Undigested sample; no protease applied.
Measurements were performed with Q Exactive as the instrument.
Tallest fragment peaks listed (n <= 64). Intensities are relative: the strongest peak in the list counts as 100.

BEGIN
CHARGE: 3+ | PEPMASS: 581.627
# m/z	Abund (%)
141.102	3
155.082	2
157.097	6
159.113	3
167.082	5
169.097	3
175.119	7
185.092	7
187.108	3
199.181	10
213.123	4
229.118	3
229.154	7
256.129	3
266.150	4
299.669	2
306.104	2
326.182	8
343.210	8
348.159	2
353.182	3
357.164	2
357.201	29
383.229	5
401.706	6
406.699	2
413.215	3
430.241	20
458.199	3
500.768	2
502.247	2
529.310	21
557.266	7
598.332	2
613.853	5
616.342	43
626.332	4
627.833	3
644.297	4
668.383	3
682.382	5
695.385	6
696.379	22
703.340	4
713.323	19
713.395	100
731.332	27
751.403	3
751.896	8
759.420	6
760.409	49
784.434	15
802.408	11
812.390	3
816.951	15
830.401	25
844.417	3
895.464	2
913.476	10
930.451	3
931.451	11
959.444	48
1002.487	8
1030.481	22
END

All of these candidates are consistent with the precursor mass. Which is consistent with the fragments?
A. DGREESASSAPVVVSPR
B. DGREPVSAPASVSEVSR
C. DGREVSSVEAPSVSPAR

C, sequence DGREVSSVEAPSVSPAR. In terms of matched b and y ions, the counts are 2 for A, 4 for B and 16 for C.

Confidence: secure
Peak annotations:
713.395 y7
959.444 b9
616.342 y6
357.201 y7++
731.332 b7
830.401 b8
1030.481 b10
529.310 y5
430.241 y4
713.323 b7-H2O
784.434 y8
802.408 a8
931.451 a9
913.476 y9
343.210 y3
326.182 y3-NH3
1002.487 a10
185.092 internal PS
175.119 y1
557.266 b5
157.097 internal PS-CO
695.385 y7-H2O
167.082 internal PS-H2O
703.340 a7
644.297 b6
229.118 internal EV
141.102 internal AP-CO
413.215 y4-NH3
169.097 internal AP
458.199 b4
812.390 b8-H2O
159.113 internal VS-CO
256.129 internal APS
187.108 internal VS
406.699 b8-H2O++
357.164 b7-H2O++
895.464 y9-H2O
299.669 y6-H2O++
598.332 y6-H2O